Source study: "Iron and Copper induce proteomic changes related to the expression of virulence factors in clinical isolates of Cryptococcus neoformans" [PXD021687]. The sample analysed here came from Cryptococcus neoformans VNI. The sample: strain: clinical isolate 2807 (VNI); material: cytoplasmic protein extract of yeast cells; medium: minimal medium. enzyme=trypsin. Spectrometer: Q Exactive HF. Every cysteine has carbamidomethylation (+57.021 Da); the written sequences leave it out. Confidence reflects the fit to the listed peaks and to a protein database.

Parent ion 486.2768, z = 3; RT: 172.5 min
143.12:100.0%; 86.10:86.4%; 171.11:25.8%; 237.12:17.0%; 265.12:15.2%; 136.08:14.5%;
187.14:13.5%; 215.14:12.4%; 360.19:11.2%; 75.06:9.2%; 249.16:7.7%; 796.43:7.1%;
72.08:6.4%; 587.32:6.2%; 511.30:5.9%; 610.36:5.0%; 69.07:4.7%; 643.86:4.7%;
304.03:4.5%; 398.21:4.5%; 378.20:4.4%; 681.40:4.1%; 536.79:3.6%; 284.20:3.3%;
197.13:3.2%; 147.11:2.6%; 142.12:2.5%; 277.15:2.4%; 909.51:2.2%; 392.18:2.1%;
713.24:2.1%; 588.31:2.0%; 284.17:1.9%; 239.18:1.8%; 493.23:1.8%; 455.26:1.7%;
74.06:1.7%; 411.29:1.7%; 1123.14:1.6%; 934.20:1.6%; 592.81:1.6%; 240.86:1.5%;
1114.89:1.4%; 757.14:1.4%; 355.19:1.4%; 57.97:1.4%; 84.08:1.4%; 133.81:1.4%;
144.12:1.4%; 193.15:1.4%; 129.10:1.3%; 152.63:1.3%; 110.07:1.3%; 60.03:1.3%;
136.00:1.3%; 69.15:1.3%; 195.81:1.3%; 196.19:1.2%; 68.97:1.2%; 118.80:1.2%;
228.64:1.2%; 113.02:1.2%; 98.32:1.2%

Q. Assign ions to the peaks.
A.
147.11: y1
74.06: y1++
284.17: y2
398.21: y3
511.30: y4
610.36: y5
681.40: y6
796.43: y7
909.51: y8
455.26: y8++
536.79: y9++
587.32: y10++
643.86: y11++
171.11: b2
284.20: b3
129.10: y1-H2O
143.12: a2
187.14: internal IT-CO
197.13: internal IT-H2O
215.14: internal IT
237.12: internal TY-CO
249.16: internal YI-CO
265.12: internal TY
277.15: internal YI
360.19: internal ITY-H2O
378.20: internal ITY
392.18: internal YID
493.23: internal TYID
72.08: Imm-V
84.08: Imm-K-NH3
86.10: Imm-L/I
110.07: Imm-H
136.08: Imm-Y

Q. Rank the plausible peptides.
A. GIITYIDAVLNHK [0.99]

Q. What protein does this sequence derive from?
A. Alpha-amylase (CNAG_03146, J9VPG5), residues 162 to 174.

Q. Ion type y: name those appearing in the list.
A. y1, y2, y3, y4, y5, y6, y7, y8, y9, y10 and y11.